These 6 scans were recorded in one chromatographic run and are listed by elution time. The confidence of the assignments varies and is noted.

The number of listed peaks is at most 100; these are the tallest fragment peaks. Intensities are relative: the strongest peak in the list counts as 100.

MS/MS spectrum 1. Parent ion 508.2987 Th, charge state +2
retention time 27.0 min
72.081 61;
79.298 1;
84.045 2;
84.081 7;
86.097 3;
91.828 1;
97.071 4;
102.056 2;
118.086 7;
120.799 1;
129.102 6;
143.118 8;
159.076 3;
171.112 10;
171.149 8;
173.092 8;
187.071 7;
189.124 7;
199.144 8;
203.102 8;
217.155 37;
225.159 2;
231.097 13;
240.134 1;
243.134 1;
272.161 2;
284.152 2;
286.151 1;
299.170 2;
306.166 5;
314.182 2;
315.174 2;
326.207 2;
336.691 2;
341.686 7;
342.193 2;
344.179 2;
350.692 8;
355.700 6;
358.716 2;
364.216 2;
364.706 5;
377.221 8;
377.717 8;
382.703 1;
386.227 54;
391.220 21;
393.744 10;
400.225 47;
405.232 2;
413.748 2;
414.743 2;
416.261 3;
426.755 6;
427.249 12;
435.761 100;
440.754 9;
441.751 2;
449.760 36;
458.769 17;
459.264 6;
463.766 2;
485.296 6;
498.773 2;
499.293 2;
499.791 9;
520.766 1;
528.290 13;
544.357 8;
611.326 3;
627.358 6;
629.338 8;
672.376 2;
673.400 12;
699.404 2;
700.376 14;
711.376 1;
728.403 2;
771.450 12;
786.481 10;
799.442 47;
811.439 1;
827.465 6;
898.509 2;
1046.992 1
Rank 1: RENKTAVVV (confidence 0.90)
PTMs: none
Precursor mass error: +0.6 ppm
Measured neutral mass: 1014.583 Da
Ions assigned: {"y1": 118.086, "y2": 217.155, "b2": 286.151, "b4": 528.290, "b5": 629.338, "b5^2+": 315.174, "b6": 700.376, "b6^2+": 350.692, "b7": 799.442, "b7^2+": 400.225, "b8": 898.509, "b8^2+": 449.760, "y2-H2O": 199.144, "b5-H2O": 611.326, "b5-H2O^2+": 306.166, "b6-H2O^2+": 341.686, "b7-H2O^2+": 391.220, "b8-H2O^2+": 440.754, "a6": 672.376, "a7": 771.450, "parent-H2O^2+": 499.293, "parent-NH3^2+": 499.791, "int(AV-CO)": 143.118, "int(AV)": 171.112, "int(TA)": 173.092, "int(TAV)": 272.161, "immonium V": 72.081, "immonium E-H2O": 84.045, "immonium K-NH3": 84.081, "immonium E": 102.056}

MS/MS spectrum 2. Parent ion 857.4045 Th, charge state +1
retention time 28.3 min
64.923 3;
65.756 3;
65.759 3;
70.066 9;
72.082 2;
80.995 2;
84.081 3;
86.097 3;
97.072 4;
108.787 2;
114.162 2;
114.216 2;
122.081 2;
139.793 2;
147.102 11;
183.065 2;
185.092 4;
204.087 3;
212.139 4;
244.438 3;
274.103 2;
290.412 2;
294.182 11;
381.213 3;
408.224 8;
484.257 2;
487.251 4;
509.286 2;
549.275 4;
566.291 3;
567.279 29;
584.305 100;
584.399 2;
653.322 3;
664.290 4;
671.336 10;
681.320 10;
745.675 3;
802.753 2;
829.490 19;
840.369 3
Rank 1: GESPPVNGT (confidence 0.90)
PTMs: none
Precursor mass error: +5.3 ppm
Measured neutral mass: 856.397 Da
Ions assigned: {"y5": 487.251, "y6": 584.305, "y7": 671.336, "b3": 274.103, "b6": 567.279, "b7": 681.320, "y6-H2O": 566.291, "y7-H2O": 653.322, "b7-NH3": 664.290, "parent-NH3": 840.369, "int(SP)": 185.092, "int(PPV)": 294.182, "int(SPPV)": 381.213, "int(PPVN)": 408.224, "immonium P": 70.066, "immonium V": 72.082}

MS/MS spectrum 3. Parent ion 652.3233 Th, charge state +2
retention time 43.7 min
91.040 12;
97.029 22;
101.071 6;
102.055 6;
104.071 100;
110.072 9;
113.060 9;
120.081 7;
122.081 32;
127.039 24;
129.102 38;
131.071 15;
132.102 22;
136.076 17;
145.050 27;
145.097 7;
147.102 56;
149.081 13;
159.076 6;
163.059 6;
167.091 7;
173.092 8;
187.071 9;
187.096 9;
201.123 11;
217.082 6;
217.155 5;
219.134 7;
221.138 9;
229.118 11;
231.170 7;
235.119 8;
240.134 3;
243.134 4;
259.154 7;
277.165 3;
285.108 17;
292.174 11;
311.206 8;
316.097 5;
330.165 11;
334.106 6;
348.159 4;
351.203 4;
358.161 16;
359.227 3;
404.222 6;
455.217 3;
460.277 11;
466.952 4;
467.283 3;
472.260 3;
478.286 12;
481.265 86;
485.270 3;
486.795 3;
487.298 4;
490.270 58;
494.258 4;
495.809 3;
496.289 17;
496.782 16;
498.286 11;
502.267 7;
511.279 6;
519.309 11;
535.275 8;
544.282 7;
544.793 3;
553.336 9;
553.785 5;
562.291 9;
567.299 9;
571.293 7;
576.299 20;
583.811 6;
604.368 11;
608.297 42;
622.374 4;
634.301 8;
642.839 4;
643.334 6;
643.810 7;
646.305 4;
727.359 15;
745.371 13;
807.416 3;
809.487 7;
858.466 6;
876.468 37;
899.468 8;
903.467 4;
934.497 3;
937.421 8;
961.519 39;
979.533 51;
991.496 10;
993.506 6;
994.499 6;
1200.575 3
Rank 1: unknown
Measured neutral mass: 1302.632 Da

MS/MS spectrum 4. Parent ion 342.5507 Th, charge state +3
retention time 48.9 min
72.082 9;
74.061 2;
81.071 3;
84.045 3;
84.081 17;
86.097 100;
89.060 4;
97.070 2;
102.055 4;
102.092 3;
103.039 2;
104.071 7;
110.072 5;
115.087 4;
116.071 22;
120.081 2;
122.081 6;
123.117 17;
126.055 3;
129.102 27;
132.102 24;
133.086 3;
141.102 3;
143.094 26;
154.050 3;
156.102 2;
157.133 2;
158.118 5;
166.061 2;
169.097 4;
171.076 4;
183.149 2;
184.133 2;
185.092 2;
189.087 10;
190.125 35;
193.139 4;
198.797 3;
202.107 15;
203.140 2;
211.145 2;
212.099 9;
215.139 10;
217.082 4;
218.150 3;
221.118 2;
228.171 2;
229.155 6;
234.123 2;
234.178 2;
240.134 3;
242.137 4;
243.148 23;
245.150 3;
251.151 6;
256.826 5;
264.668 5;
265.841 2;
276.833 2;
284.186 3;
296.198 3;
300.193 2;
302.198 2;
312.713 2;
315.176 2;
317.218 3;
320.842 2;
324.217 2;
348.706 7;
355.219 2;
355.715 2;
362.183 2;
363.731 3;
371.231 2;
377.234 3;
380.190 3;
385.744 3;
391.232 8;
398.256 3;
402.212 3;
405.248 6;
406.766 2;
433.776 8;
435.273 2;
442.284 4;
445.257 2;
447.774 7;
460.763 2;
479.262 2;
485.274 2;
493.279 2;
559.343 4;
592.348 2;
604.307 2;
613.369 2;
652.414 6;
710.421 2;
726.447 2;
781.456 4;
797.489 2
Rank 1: unidentified
Measured neutral mass: 1024.630 Da

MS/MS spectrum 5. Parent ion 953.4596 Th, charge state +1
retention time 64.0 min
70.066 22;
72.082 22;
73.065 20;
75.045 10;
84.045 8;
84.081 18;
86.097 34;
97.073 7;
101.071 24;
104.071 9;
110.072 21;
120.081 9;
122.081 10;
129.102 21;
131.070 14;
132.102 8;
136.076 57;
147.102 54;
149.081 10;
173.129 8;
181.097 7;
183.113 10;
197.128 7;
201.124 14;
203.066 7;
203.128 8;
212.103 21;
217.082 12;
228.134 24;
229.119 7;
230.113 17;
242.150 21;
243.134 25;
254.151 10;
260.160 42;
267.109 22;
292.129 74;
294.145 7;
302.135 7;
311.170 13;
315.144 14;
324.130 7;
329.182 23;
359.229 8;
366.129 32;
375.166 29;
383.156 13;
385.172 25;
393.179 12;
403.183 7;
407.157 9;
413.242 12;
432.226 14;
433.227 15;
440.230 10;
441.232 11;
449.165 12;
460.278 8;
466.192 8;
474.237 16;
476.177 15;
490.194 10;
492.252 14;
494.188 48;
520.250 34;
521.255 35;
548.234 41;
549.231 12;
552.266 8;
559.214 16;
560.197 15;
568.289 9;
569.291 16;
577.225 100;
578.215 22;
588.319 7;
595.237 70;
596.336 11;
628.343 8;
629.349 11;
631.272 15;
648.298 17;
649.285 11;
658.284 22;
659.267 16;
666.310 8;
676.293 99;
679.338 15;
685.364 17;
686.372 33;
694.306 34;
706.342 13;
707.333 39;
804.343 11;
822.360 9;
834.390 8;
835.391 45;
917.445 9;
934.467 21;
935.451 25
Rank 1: SDYQTVQI (confidence 0.95)
PTMs: none
Precursor mass error: +2.3 ppm
Measured neutral mass: 952.452 Da
Ions assigned: {"y1": 132.102, "y2": 260.160, "y3": 359.229, "y4": 460.278, "b2": 203.066, "b3": 366.129, "b4": 494.188, "b5": 595.237, "b6": 694.306, "b7": 822.360, "y2-H2O": 242.150, "b4-H2O": 476.177, "b5-H2O": 577.225, "b5-NH3": 578.215, "b6-H2O": 676.293, "a4": 466.192, "a6": 666.310, "parent-H2O": 935.451, "int(QTV-H2O)": 311.170, "int(QTV)": 329.182, "int(YQT-H2O)": 375.166, "int(YQT)": 393.179, "int(DYQ)": 407.157, "immonium V": 72.082, "immonium Q-NH3": 84.045, "immonium L/I": 86.097, "immonium Q": 101.071, "immonium Y": 136.076}

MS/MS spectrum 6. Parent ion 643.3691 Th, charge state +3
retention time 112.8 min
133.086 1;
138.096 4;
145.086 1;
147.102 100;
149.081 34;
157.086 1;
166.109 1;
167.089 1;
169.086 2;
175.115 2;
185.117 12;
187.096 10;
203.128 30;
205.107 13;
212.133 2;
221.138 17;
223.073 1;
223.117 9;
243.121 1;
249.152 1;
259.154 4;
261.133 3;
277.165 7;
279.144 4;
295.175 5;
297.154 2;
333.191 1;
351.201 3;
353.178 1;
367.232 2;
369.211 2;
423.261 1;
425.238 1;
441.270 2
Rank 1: none found
Measured neutral mass: 1927.085 Da

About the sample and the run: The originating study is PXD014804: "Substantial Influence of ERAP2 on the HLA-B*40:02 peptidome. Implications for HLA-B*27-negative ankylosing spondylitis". The sample derives from Homo sapiens. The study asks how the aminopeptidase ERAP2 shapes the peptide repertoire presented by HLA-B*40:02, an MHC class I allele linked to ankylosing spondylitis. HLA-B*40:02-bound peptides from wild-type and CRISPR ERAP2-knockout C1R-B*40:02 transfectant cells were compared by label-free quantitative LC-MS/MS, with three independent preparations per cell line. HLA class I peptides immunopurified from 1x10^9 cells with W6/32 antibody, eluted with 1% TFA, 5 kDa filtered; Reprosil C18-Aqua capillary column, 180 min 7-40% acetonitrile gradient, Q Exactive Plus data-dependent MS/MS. Sample conditions: strain: HMy2.C1R transfected with HLA-B*40:02; material: B lymphoblastoid cells; extract: HLA class I-bound peptides (W6/32 immunoaffinity, acid elution). The peptides were analyzed without enzymatic digestion. Ions fragmented via HCD.